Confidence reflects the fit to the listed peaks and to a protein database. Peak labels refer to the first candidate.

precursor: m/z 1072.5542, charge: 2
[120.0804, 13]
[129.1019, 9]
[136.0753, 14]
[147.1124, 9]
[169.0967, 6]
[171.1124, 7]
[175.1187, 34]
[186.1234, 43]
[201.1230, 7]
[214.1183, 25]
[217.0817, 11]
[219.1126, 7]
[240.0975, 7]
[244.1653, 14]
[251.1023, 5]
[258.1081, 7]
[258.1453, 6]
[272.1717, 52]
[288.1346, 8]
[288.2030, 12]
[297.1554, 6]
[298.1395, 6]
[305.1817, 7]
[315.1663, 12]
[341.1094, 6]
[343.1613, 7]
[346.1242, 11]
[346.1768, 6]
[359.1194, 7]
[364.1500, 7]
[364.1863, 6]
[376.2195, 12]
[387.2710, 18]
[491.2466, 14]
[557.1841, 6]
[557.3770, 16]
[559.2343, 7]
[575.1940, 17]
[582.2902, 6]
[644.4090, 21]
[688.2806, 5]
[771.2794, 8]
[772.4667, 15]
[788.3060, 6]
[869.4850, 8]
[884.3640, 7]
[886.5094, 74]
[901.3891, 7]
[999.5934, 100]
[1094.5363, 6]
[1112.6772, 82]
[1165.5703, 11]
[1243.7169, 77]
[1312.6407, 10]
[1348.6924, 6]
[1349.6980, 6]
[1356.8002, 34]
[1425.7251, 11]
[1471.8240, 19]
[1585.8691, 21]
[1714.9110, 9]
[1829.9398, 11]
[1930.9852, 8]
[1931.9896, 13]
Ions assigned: int GI 171.1124, y1 175.1187, a2 186.1234, int VT 201.1230, b2 214.1183, int TD 217.0817, int SGI 258.1453, y2 288.2030, b3-18 297.1554, b3-17 298.1395, b3 315.1663, int DEN-18 341.1094, int NDL 343.1613, int TDE 346.1242, int DEN 359.1194, y3 387.2710, y5 557.3770, b5 559.2343, y6 644.4090, b7-17 771.2794, y7 772.4667, b7 788.3060, y8-17 869.4850, b8-17 884.3640, y8 886.5094, b8 901.3891, y9 999.5934, y10 1112.6772, y11 1243.7169, y12 1356.8002, y13 1471.8240, y14 1585.8691, y15 1714.9110, y16 1829.9398, y17 1930.9852, y17 iso1 1931.9896
Suggested sequence: NVTDENDLMIINQSGIVIR (confident)
Modified residues: none
Monoisotopic mass: 2143.0943 Da
Explained intensity: 73%
Bonds covered: 16 of 18
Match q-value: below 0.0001
Order not shown by the fragments: N1-V2, G15-I16

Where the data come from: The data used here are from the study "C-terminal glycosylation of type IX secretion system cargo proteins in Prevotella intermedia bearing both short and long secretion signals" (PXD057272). The sample was taken from Prevotella intermedia ATCC 25611 = DSM 20706. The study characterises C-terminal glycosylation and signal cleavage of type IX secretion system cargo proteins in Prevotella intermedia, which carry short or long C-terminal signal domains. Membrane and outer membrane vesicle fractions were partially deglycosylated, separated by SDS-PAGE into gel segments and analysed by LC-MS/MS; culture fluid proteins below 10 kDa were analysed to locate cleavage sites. Conditions of this sample: strain: ATCC 25611; medium: brain-heart infusion and tryptic soy broth with hemin, vitamin K and cysteine; time: 24 h growth. Proteolytic enzyme: trypsin. Data were collected on Orbitrap Fusion Lumos.